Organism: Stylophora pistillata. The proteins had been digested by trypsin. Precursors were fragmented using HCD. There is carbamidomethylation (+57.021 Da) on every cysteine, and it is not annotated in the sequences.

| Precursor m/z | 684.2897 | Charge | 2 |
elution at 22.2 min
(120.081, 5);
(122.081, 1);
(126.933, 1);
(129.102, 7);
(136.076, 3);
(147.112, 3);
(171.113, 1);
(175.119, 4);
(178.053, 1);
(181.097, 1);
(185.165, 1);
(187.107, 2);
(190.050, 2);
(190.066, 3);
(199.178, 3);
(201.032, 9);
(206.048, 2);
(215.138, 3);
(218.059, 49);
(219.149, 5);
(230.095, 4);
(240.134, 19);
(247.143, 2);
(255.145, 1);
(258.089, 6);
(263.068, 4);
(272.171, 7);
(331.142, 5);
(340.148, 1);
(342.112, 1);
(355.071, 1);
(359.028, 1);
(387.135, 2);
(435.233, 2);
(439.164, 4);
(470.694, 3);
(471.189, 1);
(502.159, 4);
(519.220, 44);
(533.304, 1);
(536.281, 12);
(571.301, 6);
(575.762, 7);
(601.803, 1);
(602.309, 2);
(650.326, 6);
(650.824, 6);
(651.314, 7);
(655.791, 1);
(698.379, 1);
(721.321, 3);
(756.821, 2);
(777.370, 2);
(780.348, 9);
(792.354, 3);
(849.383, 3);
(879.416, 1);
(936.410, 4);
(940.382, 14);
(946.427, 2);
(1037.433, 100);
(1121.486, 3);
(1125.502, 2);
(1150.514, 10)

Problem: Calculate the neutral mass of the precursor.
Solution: Subtract 1.00728 from the m/z and multiply the result by 2: 1366.565 Da.

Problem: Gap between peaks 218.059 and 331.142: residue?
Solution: Measured gap 113.083 versus residue mass 113.084: a match to leucine or isoleucine (L/I).

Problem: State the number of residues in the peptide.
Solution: Residues: 11.

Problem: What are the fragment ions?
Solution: 175.119 y1, 272.171 y2, 435.233 y3, 536.281 y4, 651.314 y5, 780.348 y6, 940.382 y7, 470.694 y7++, 1037.433 y8, 519.220 y8++, 1150.514 y9, 575.762 y9++, 218.059 b2, 331.142 b3, 255.145 y2-NH3, 190.066 a2, 230.095 internal PC-CO, 258.089 internal PC, 387.135 internal PCE, 502.159 internal PCED, 136.076 Y immonium

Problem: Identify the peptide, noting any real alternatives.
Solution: GCLPCEDTYPR [confident, 99%]